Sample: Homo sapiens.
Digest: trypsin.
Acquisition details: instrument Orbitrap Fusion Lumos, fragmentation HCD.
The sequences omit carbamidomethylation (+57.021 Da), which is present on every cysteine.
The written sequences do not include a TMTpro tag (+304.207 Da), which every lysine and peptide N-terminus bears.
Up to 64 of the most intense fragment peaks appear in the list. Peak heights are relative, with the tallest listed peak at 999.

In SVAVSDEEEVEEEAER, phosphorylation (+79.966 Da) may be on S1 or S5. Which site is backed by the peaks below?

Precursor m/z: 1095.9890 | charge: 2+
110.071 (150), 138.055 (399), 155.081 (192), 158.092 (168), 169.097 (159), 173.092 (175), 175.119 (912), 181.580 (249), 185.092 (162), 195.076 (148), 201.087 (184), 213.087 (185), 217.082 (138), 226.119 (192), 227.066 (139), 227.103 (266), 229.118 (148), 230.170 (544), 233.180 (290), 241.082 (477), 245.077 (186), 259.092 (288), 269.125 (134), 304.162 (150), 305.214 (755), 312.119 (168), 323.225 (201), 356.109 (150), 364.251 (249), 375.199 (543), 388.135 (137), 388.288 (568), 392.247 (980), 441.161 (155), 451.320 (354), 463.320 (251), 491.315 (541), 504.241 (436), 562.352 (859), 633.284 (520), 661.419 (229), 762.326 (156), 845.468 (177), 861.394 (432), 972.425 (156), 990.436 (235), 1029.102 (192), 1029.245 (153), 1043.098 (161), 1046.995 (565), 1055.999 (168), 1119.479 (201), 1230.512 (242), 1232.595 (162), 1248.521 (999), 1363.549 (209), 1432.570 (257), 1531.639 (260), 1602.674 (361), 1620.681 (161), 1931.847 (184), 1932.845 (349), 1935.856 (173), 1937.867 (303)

The evidence from b1 at 392.247, b2 at 491.315 and b3 at 562.352 fits S5 and not S1. Site assignment: S5 (SVAVS(+79.97)DEEEVEEEAER).

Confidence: 0.99
What each peak is: 158.092: y1-NH3; 173.092: int. EA-CO; 175.119: y1; 201.087: int. EA; 217.082: int. DE-CO; 227.066: int. DE-H2O; 229.118: int. EV; 241.082: int. EE-H2O; 245.077: int. DE; 259.092: int. EE; 304.162: y2; 305.214: whole tag; 364.251: a1; 375.199: y3; 388.135: int. EEE; 392.247: b1; 463.320: a2; 491.315: b2; 504.241: y4; 562.352: b3; 633.284: y5; 661.419: b4; 762.326: y6; 845.468: b6-H3PO4; 861.394: y7; 972.425: y8-H2O; 990.436: y8; 1046.995: prec-H3PO4^2; 1119.479: y9; 1230.512: y10-H2O; 1232.595: b9-H3PO4; 1248.521: y10; 1363.549: y11; 1432.570: y12-H3PO4; 1531.639: y13-H3PO4; 1602.674: y14-H3PO4